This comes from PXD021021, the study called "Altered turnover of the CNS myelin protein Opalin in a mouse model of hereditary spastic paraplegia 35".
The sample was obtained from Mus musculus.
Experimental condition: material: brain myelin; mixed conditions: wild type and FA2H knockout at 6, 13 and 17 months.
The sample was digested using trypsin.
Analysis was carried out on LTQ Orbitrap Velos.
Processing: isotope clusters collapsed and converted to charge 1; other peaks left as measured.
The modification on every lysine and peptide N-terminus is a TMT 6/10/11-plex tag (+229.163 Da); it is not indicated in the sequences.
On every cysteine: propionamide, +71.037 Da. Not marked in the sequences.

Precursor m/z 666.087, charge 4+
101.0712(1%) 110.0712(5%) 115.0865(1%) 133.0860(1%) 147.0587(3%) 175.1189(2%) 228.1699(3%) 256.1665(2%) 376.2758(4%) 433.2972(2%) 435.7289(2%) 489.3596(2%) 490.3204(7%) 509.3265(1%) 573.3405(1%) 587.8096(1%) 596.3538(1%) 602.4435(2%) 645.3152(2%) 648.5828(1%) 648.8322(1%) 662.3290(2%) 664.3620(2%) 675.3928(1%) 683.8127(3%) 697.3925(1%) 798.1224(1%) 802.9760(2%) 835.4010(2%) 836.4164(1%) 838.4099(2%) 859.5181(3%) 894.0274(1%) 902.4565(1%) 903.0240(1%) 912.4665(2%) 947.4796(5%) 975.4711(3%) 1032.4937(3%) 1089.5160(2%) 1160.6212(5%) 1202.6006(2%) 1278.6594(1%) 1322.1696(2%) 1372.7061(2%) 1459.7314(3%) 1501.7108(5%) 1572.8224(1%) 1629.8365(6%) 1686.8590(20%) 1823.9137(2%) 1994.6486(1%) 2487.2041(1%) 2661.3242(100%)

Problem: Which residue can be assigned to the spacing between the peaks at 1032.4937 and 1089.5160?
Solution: Gap of 57.0223 observed, consistent with residue mass 57.0215 for glycine (G).

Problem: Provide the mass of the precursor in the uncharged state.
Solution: The calculation (m/z − 1.00728) × 4 returns 2660.319 Da.

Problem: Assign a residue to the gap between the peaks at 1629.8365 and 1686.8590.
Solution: Measured gap 57.0225 versus residue mass 57.0215: a match to glycine (G).

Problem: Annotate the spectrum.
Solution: parent 2661.3242; y15 1686.8590; b2 490.3204; y14 1629.8365; y9 1160.6212; b11 1501.7108; a5 947.4796; imm. H 110.0712; b5 975.4711; b6 1032.4937; y12 1459.7314; b3 664.3620; b4 838.4099; y16 1823.9137; y16(2+) 912.4665; y1 175.1189; b7 1089.5160; b9(2+) 645.3152; y11 1372.7061; b8 1202.6006; imm. Q 101.0712; y13 1572.8224; b19 2487.2041; y7-NH3 902.4565

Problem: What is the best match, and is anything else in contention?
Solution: IFCCHGGLSPDLQSMEQIRR
Probability correct: 99%

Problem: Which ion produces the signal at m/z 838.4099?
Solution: Assignment for m/z 838.4099: b4, i.e. the first 4 residues (IFCC), charge 1+.

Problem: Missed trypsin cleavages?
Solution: 1; cleavage was missed after R19.

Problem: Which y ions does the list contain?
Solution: y1, y9, y11, y12, y13, y14, y15 and y16.